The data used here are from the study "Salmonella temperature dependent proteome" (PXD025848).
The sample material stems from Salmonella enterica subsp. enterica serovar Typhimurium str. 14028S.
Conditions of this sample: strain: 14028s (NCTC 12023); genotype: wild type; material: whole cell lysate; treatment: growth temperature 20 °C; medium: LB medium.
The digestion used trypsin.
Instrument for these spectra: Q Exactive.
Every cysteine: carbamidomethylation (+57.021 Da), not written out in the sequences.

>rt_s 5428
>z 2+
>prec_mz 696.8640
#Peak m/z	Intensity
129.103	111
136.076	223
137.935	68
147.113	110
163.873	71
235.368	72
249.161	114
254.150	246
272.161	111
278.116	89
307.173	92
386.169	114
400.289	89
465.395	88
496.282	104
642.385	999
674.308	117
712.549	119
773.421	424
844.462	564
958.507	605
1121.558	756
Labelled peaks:
mz,ion
129.103,y1-H2O
136.076,imm Y
147.113,y1
254.150,b3-H2O
272.161,b3
278.116,int YN
642.385,y6
773.421,y7
844.462,y8
958.507,y9
1121.558,y10
Sequences that fit:
- ASIYNAMPIEGVK 99%
Share of listed intensity explained: 80%
Bond coverage: 6 of 12
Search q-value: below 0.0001